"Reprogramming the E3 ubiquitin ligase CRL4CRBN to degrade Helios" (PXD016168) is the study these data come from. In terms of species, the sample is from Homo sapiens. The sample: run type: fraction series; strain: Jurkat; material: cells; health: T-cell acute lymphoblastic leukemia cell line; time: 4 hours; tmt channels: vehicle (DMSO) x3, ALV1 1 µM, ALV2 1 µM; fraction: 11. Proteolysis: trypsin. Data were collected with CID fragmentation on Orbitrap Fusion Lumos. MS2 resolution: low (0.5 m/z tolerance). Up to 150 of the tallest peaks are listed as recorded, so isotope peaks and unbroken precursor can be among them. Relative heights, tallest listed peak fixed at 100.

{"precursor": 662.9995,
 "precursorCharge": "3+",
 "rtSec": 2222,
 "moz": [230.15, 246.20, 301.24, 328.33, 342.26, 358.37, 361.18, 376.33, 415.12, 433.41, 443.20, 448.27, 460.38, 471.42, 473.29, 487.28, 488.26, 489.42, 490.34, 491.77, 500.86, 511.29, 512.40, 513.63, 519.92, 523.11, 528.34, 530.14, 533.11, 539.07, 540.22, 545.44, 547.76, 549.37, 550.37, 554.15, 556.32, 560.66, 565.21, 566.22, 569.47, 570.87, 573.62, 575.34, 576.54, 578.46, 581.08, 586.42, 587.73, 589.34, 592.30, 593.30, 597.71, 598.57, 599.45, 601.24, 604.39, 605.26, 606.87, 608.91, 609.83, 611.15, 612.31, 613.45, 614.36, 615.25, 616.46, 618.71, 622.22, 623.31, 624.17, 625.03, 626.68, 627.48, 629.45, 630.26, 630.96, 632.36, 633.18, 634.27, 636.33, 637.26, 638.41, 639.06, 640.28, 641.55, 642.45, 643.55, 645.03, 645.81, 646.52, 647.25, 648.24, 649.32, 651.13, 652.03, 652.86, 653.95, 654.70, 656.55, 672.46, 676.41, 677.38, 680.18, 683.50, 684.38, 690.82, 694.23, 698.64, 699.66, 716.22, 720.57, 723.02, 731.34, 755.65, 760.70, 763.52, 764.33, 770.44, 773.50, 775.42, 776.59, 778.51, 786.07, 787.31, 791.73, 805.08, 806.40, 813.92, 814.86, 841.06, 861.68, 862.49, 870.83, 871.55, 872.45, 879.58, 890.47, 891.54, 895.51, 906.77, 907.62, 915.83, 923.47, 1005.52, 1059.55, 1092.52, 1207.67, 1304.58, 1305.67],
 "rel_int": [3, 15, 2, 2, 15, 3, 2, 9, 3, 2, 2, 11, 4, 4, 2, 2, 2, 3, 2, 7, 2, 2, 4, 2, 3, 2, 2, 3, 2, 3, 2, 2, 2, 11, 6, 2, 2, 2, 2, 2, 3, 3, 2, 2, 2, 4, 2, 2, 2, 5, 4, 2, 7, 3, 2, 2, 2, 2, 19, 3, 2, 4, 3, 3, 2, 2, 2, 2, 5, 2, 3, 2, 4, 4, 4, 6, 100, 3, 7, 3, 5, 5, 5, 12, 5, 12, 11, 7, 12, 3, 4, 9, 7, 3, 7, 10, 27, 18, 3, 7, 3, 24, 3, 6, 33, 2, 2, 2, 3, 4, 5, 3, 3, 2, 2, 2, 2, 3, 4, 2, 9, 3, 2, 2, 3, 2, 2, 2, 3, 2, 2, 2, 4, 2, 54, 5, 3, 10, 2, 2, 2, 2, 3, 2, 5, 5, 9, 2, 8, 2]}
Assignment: K(+229.16)IPDPDSDDVSEVDAR, probability 0.60; or (+229.16)-KIPDPDSDDVSEVDAR, probability 0.40
The peaks do not settle the modification site.
Precursor neutral mass: 1985.977 Da
Fragment ions under the best match:
246.20: y2
342.26: b4²⁺
361.18: y3
448.27: b6²⁺
460.38: y4
471.42: b2
549.37: b8²⁺
589.34: y5
606.87: b9²⁺
652.86: y12²⁺
676.41: y6
677.38: y6+i
683.50: b4
684.38: b4+i
775.42: y7
776.59: y7+i
871.55: b14²⁺
890.47: y8
891.54: y8+i
1005.52: y9
1092.52: y10
1304.58: y12
1305.67: y12+i